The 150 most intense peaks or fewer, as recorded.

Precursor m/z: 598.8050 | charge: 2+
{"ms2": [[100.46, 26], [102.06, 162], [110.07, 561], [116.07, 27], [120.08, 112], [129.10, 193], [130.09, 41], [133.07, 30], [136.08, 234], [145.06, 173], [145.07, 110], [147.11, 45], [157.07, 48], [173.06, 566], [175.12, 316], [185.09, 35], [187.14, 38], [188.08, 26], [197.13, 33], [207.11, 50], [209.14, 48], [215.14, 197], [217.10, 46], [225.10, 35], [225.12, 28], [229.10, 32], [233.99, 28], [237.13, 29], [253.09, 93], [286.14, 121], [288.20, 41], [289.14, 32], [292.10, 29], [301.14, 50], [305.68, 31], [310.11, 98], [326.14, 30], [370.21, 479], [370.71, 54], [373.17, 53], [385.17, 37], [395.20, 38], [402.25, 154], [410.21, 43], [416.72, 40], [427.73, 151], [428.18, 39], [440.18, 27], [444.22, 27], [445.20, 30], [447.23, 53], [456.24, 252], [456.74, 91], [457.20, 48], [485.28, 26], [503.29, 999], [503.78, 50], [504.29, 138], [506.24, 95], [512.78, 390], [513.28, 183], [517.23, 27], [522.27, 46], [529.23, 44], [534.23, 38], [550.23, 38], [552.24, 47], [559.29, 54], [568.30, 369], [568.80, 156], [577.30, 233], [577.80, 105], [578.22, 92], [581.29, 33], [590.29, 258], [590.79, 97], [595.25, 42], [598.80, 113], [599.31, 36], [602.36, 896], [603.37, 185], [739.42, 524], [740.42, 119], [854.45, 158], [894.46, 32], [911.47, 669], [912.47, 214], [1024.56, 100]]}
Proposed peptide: [+43.0058]-ELGDHVTNLR (highly likely)
Calculated mass: 1195.5945 Da
Backbone bonds with an ion: 9 of 9
Species: Mus musculus
Measured neutral mass: 1195.595 Da
Stretches of unproven order: none
Peak annotations:
* 102.06 = imm(E)
* 110.07 = imm(H)
* 145.06 = a1
* 173.06 = b1
* 175.12 = y1
* 209.14 = int(HV-CO)
* 225.10 = int(DH-CO)
* 237.13 = int(HV)
* 253.09 = int(DH)
* 286.14 = b2
* 288.20 = y2
* 310.11 = int(GDH)
* 370.21 = y6 2+
* 370.71 = y6 2+ isotope
* 402.25 = y3
* 427.73 = y7 2+
* 440.18 = b4-H2O
* 447.23 = y8-H2O 2+
* 456.24 = y8 2+
* 456.74 = y8 2+ isotope
* 485.28 = y4-H2O
* 503.29 = y4
* 503.78 = y9-H2O 2+
* 504.29 = y4 isotope
* 512.78 = y9 2+
* 513.28 = y9 2+ isotope
* 590.29 = precursor-NH3 2+
* 590.79 = precursor-NH3 2+ isotope
* 595.25 = b5
* 598.80 = precursor 2+
* 599.31 = precursor 2+ isotope
* 602.36 = y5
* 603.37 = y5 isotope
* 739.42 = y6
* 740.42 = y6 isotope
* 854.45 = y7
* 911.47 = y8
* 912.47 = y8 isotope
* 1024.56 = y9

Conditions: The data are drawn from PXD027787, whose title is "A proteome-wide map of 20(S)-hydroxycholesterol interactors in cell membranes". The sample was taken from Mus musculus. Recorded for this sample: strain: NIH3T3; material: cell lysate; extract: biotinylated 20(S)-hydroxycholesterol probe pulldown. Cleavage enzyme: trypsin. Fragmented using HCD.